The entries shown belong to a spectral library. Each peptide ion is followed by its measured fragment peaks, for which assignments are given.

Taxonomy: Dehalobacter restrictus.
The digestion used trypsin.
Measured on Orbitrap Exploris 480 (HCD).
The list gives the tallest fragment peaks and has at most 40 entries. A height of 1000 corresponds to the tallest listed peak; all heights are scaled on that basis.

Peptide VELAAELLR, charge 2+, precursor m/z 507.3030
mz:120.081 int:29
mz:136.076 int:14
mz:143.081 int:14 internal AA
mz:157.133 int:60 internal LA-CO
mz:158.092 int:17 y1-NH3
mz:159.113 int:29
mz:175.119 int:149 y1
mz:183.113 int:31
mz:185.128 int:68 internal LA
mz:187.108 int:11
mz:197.129 int:21
mz:201.088 int:19 internal AE
mz:201.123 int:657 a2
mz:215.139 int:56 internal EL-CO
mz:227.176 int:17 internal LL
mz:229.119 int:736 b2
mz:243.134 int:37 internal EL
mz:256.166 int:15 internal LAA
mz:271.177 int:41 y2-NH3
mz:272.125 int:23 internal AAE
mz:288.203 int:34 y2
mz:296.161 int:28 internal ELA-H2O
mz:314.171 int:47 internal ELA
mz:342.202 int:90 b3
mz:357.213 int:13
mz:367.198 int:17
mz:384.262 int:26 y3-NH3
mz:385.209 int:64 internal ELAA
mz:401.287 int:119 y3
mz:427.254 int:12 internal AELL
mz:470.297 int:14
mz:498.292 int:30 precursor-H2O 2+
mz:530.330 int:165 y4
mz:601.366 int:499 y5
mz:672.403 int:786 y6
mz:768.466 int:16 y7-NH3
mz:785.487 int:1000 y7
mz:827.510 int:27
mz:896.519 int:57 y8-H2O
mz:914.530 int:261 y8
Assignment confidence: 99%

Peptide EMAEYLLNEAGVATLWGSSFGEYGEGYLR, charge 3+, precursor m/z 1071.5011
mz:120.080 int:439 immonium F
mz:129.102 int:218
mz:159.092 int:898 immonium W
mz:175.119 int:442 y1
mz:201.087 int:257 internal AE
mz:233.096 int:176 a2
mz:288.203 int:214 y2
mz:331.219 int:217
mz:364.149 int:170 internal AEY
mz:443.160 int:272 b4-H2O
mz:461.170 int:227 b4
mz:508.288 int:435 y4
mz:606.223 int:178 b5-H2O
mz:624.232 int:198 b5
mz:649.338 int:171
mz:694.353 int:589 y6
mz:737.319 int:186 b6
mz:850.401 int:237 b7
mz:857.414 int:621 y7
mz:986.459 int:211 y8
mz:1003.992 int:218
mz:1043.479 int:1000 y9
mz:1060.516 int:170 y20 2+
mz:1061.005 int:341
mz:1091.608 int:563
mz:1117.555 int:460
mz:1181.584 int:265
mz:1182.082 int:610
mz:1190.544 int:622 y10
mz:1238.120 int:198
mz:1238.639 int:556
mz:1239.124 int:392
mz:1277.583 int:384 y11
mz:1295.162 int:348
mz:1345.684 int:378
mz:1364.615 int:232 y12
mz:1408.784 int:443
mz:1421.633 int:986 y13
mz:1470.791 int:328
mz:1607.706 int:491 y14
Assignment confidence: 99%

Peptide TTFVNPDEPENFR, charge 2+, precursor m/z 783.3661
mz:110.071 int:35
mz:111.496 int:41
mz:120.081 int:568 immonium F
mz:130.086 int:50
mz:175.108 int:70 a2
mz:175.119 int:118 y1
mz:185.092 int:196 b2-H2O
mz:203.103 int:138 b2
mz:214.119 int:33 internal VN
mz:219.149 int:151 internal FV-CO
mz:221.129 int:36 internal TF-CO
mz:247.144 int:96 internal FV
mz:249.124 int:54 internal TF
mz:332.160 int:532 b3-H2O
mz:342.129 int:37 internal PDE
mz:350.171 int:181 b3
mz:361.187 int:78 internal FVN
mz:421.244 int:54 a4
mz:436.230 int:65 y3
mz:449.240 int:61 b4
mz:502.227 int:100 y8 2+
mz:645.299 int:41 y5-NH3
mz:662.325 int:438 y5
mz:755.451 int:82
mz:773.357 int:50 y6-H2O
mz:775.915 int:90
mz:791.368 int:399 y6
mz:839.943 int:39
mz:879.960 int:55
mz:888.470 int:441
mz:906.394 int:99 y7
mz:981.501 int:44
mz:986.423 int:37 y8-NH3
mz:1003.447 int:1000 y8
mz:1039.015 int:32
mz:1100.466 int:75 y9-NH3
mz:1117.490 int:463 y9
mz:1122.612 int:34
mz:1216.558 int:167 y10
mz:1363.628 int:46 y11
Assignment confidence: 99%